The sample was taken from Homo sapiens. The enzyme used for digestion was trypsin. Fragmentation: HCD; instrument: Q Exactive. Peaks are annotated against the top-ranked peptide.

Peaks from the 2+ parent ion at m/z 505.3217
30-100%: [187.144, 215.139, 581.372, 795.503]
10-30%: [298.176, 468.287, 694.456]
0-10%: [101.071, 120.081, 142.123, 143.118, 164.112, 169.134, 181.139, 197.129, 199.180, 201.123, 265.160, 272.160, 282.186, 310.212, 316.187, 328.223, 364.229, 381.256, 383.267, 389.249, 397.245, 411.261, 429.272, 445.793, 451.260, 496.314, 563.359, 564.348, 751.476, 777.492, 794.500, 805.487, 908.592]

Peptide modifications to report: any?
Yes, the peptide carries a heavy SILAC label on R9.

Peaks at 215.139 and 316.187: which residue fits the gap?
The step is 101.048; threonine (T) has residue mass 101.048 and matches it.

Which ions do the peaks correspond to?
y1-NH3 164.11
y1 181.14
a2 187.14
b2-H2O 197.13
int LS 201.12
b2 215.14
y2-NH3 265.16
y2 282.19
b3-H2O 298.18
int LTL-H2O 310.21
b3 316.19
int LTL 328.22
y3-NH3 364.23
y3 381.26
y7-H2O^2+ 389.25
b4-H2O 411.26
b4 429.27
y8-H2O^2+ 445.79
y4-NH3 451.26
y4 468.29
parent-H2O^2+ 496.31
y5-H2O 563.36
y5-NH3 564.35
y5 581.37
y6 694.46
y7-H2O 777.49
y7 795.50
y8 908.59

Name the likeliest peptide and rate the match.
#1 TLTLLSVTR(+6) - near certain, 99%

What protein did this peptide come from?
Cell adhesion molecule CEACAM1 (CEACAM1, P13688), residues 199 to 207; it is shared, with other genes numbering 2.